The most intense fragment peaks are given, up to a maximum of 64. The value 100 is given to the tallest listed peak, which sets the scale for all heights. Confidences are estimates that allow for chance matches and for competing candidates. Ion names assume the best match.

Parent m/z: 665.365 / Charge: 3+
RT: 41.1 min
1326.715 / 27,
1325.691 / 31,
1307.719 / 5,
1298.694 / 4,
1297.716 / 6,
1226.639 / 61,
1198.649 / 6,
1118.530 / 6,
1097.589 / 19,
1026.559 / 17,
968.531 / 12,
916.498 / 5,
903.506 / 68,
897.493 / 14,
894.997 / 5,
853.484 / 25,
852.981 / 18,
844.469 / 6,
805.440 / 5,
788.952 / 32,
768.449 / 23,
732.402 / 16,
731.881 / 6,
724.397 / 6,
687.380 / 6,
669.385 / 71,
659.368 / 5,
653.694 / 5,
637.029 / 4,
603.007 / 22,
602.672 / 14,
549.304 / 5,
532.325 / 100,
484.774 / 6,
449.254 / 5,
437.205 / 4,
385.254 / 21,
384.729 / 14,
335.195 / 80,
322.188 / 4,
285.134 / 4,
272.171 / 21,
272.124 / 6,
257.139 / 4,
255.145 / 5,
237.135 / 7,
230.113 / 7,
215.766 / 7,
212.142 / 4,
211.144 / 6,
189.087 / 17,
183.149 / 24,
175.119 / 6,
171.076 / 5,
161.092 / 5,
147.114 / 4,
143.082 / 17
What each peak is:
161.092 → a2
171.076 → b2-H2O
175.119 → y1
183.149 → int. PI-CO
189.087 → b2
211.144 → int. PI
230.113 → int. TQ
237.135 → int. VH
255.145 → y2-NH3
257.139 → int. HF-CO
272.124 → b3-H2O
272.171 → y2
285.134 → int. HF
335.195 → y5 2+
384.729 → y6 2+
385.254 → y3
484.774 → y8 2+
532.325 → y4
549.304 → b10 2+
602.672 → y15 3+
603.007 → y15 3+ M+1
659.368 → p-H2O 3+
669.385 → y5
687.380 → b6
731.881 → b13 2+
732.402 → y12 2+
768.449 → y6
788.952 → y13 2+
844.469 → y14-NH3 2+
852.981 → y14 2+
853.484 → y14 2+ M+1
894.997 → y15-NH3 2+
897.493 → y7
903.506 → y15 2+
968.531 → y8
1026.559 → b9
1097.589 → b10
1198.649 → a11
1226.639 → b11
1297.716 → a12
1307.719 → y11
1325.691 → b12
Best hit: STTQIRPIEAEVHFLPR 0.99
Molecular formula: C89H144N26O26; Monoisotopic mass: 1993.0745 Da; Explained intensity: 89%; Bond coverage: 13 of 16; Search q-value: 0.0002; Neutral mass: 1993.073 Da; Order taken from the database: S1-T2, P7-E9

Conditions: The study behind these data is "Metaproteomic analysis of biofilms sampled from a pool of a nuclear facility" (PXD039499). Sample details: organism: biofilm bacterial community (Sphingomonas, Caulobacter, Acidovorax); material: biofilm scraped from pool wall; setting: storage pool for radioactive materials in a nuclear facility. Protein cleavage by trypsin. These spectra were measured on Q Exactive HF.